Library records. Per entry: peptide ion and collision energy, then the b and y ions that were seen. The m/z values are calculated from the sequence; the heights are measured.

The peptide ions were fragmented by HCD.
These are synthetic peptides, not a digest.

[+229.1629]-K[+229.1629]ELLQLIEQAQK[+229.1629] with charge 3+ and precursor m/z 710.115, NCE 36
294.218 | 10 = b1^2
358.739 | 120 = b2^2
376.276 | 210 = y1
415.281 | 170 = b3^2
471.823 | 210 = b4^2
504.334 | 210 = y2
535.852 | 1000 = b5^2
575.371 | 280 = y3
587.428 | 20 = b1
592.394 | 750 = b6^2
648.936 | 300 = b7^2
703.430 | 200 = y4
713.458 | 260 = b8^2
716.471 | 40 = b2
777.487 | 100 = b9^2
813.006 | 40 = b10^2
829.555 | 50 = b3
832.473 | 340 = y5
877.035 | 20 = b11^2
942.639 | 80 = b4
945.557 | 180 = y6
1058.641 | 80 = y7
1070.697 | 130 = b5
1183.781 | 80 = b6
1186.699 | 30 = y8
1296.865 | 40 = b7
1299.783 | 10 = y9
1425.908 | 30 = b8

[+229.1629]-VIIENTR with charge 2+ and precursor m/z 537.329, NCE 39
175.119 | 740 = y1
329.239 | 820 = b1
390.210 | 400 = y3
442.323 | 1000 = b2
519.252 | 150 = y4
555.407 | 930 = b3
632.336 | 260 = y5
684.449 | 700 = b4
745.420 | 750 = y6

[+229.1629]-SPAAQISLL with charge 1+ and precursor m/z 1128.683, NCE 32
317.202 | 510 = b1
414.255 | 10 = b2
485.292 | 310 = b3
556.329 | 490 = b4
573.361 | 80 = y5
684.388 | 1000 = b5
797.472 | 460 = b6
812.488 | 100 = y8
884.504 | 360 = b7
997.588 | 140 = b8

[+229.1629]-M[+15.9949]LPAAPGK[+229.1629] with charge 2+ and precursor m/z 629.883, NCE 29
376.276 | 60 = y1
377.206 | 300 = b1
385.242 | 20 = y6^2
441.784 | 20 = y7^2
490.290 | 630 = b2
530.350 | 660 = y3
587.342 | 20 = b3
601.387 | 110 = y4
658.380 | 50 = b4
672.424 | 50 = y5
729.417 | 300 = b5
769.477 | 1000 = y6
882.561 | 240 = y7

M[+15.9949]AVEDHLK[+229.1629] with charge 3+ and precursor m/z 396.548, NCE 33
219.080 | 60 = b2
245.184 | 20 = y2^2
313.713 | 340 = y3^2
318.148 | 220 = b3
371.226 | 210 = y4^2
376.276 | 1000 = y1
435.748 | 170 = y5^2
485.282 | 230 = y6^2
489.360 | 610 = y2
520.801 | 140 = y7^2
562.218 | 40 = b5
626.419 | 50 = y3
741.446 | 40 = y4
870.488 | 20 = y5

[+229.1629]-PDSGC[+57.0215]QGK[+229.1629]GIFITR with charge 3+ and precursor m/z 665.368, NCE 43
175.119 | 1000 = y1
276.167 | 180 = y2
327.223 | 10 = b1
389.251 | 90 = y3
442.250 | 580 = b2
529.282 | 90 = b3
532.345 | 20 = y7^2
536.319 | 90 = y4
560.856 | 40 = y8^2
586.303 | 180 = b4
624.885 | 20 = y9^2
644.840 | 80 = b8^2
649.403 | 30 = y5
673.350 | 290 = b9^2
704.900 | 20 = y10^2
706.425 | 120 = y6
729.892 | 140 = b10^2
733.411 | 30 = y11^2
746.334 | 80 = b5
776.927 | 140 = y12^2
803.427 | 60 = b11^2
834.440 | 20 = y13^2
874.393 | 50 = b6
910.492 | 40 = b13^2
931.414 | 30 = b7
1120.704 | 40 = y8

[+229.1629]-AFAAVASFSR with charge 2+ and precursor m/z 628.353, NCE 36
175.119 | 800 = y1
262.151 | 120 = y2
301.207 | 1000 = b1
409.219 | 60 = y3
448.276 | 410 = b2
496.251 | 90 = y4
519.313 | 350 = b3
567.289 | 150 = y5
590.350 | 740 = b4
666.357 | 110 = y6
689.418 | 440 = b5
737.394 | 170 = y7
760.456 | 280 = b6
808.431 | 220 = y8
847.488 | 210 = b7
955.500 | 320 = y9
994.556 | 20 = b8
1081.588 | 80 = b9

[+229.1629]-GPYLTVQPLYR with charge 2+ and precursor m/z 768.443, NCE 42
175.119 | 1000 = y1
287.192 | 740 = b1
338.182 | 230 = y2
384.244 | 90 = b2
451.266 | 40 = y3
547.308 | 750 = b3
548.319 | 750 = y4
660.392 | 820 = b4
676.378 | 150 = y5
761.440 | 970 = b5
775.446 | 210 = y6
860.508 | 390 = b6
876.494 | 260 = y7
988.567 | 390 = b7
989.578 | 320 = y8
1152.641 | 100 = y9
1198.703 | 30 = b9
1249.694 | 170 = y10

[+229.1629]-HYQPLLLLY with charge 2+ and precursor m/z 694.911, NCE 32
182.081 | 30 = y1
295.165 | 80 = y2
367.229 | 30 = b1
378.206 | 280 = b4^2
434.748 | 1000 = b5^2
491.290 | 500 = b6^2
530.292 | 60 = b2
547.832 | 60 = b7^2
658.351 | 480 = b3
755.404 | 10 = b4
868.488 | 190 = b5
981.572 | 290 = b6
1094.656 | 150 = b7

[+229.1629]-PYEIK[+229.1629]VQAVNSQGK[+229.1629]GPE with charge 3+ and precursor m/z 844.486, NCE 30
245.113 | 610 = y2
490.286 | 230 = b2
545.339 | 470 = b5^2
594.873 | 470 = b6^2
619.329 | 400 = b3
658.903 | 950 = b7^2
659.393 | 1000 = y4
694.421 | 790 = b8^2
716.414 | 560 = y5
732.413 | 100 = b4
743.955 | 920 = b9^2
800.977 | 630 = b10^2
908.522 | 400 = b12^2
931.505 | 350 = y7
957.065 | 170 = y14^2
1045.548 | 560 = y8
1144.616 | 330 = y9
1215.653 | 160 = y10

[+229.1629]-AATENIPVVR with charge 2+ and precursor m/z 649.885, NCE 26
175.119 | 720 = y1
274.187 | 40 = y2
301.207 | 380 = b1
372.244 | 200 = b2
373.256 | 40 = y3
464.267 | 40 = y8^2
470.309 | 270 = y4
473.292 | 90 = b3
583.393 | 90 = y5
602.335 | 280 = b4
697.436 | 280 = y6
716.378 | 430 = b5
826.478 | 100 = y7
829.462 | 1000 = b6
927.526 | 210 = y8
998.563 | 390 = y9
1025.583 | 240 = b8
1124.651 | 330 = b9

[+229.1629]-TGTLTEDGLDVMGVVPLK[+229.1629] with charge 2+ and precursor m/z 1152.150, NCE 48
331.218 | 390 = b1
376.276 | 1000 = y1
388.239 | 440 = b2
489.287 | 960 = b3
489.360 | 190 = y2
586.413 | 740 = y3
602.371 | 540 = b4
703.419 | 260 = b5
832.461 | 170 = b6
947.488 | 370 = b7
1004.510 | 270 = b8
1117.594 | 40 = b9
1232.621 | 320 = b10
1331.689 | 40 = b11
1462.730 | 20 = b12

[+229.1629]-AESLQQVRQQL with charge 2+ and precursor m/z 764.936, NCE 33
260.160 | 111 = y2
301.207 | 741 = b1
388.219 | 111 = y3
430.250 | 963 = b2
517.282 | 481 = b3
544.320 | 370 = y4
571.330 | 1000 = b8^2
630.366 | 556 = b4
635.359 | 296 = b9^2
643.389 | 222 = y5
699.389 | 778 = b10^2
758.425 | 629 = b5
771.447 | 222 = y6
886.483 | 481 = b6
899.506 | 222 = y7
985.552 | 296 = b7
1012.590 | 111 = y8
1099.622 | 407 = y9
1141.653 | 37 = b8
1228.664 | 296 = y10

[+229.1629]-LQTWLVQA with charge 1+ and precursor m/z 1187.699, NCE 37
218.114 | 20 = y2
343.254 | 650 = b1
471.313 | 890 = b2
572.361 | 1000 = b3
758.440 | 860 = b4
871.524 | 560 = b5
970.592 | 140 = b6
1098.651 | 30 = b7